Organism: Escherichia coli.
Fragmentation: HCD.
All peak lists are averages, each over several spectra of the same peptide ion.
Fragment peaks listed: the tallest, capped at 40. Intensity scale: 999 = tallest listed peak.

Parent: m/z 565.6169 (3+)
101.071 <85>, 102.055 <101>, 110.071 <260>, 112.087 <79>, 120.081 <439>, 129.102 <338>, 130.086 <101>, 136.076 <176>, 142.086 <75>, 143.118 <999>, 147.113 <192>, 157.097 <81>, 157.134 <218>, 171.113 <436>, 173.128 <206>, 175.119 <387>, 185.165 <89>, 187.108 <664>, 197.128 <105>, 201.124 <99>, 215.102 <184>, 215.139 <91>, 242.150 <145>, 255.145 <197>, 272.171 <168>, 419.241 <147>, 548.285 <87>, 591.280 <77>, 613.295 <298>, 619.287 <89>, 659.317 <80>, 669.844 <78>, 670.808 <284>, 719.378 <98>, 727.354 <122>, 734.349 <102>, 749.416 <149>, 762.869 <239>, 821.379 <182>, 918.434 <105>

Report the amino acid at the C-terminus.
Residue: arginine (R).

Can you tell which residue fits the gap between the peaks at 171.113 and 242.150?
The observed gap, 71.037, agrees with the residue mass of alanine (A), 71.037.

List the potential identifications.
GLAIDTALPSGEEFPR and a sodium ion in place of a proton (+21.982 Da), position not fixed by the fragments, probability 0.99

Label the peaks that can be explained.
y1: 175.119
y2: 272.171
y3: 419.241
y4: 548.285
y11(2+): 613.295
y12(2+): 670.808
y13(2+): 727.354
y14(2+): 762.869
b2: 171.113
b3: 242.150
y2-NH3: 255.145
a2: 143.118
immonium E: 102.055
immonium R-NH3: 112.087
immonium F: 120.081

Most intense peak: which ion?
The m/z 143.118 peak is a2, meaning the first 2 residues (GL), charge 1+, minus CO.

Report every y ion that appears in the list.
y1, y2, y3, y4, y11, y12, y13 and y14.

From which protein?
Glucans biosynthesis protein G (mdoG, P33136), residues 172 to 187.

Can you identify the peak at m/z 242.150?
The ion b3 gives the peak at m/z 242.150; it corresponds to the first 3 residues (GLA), charge 1+.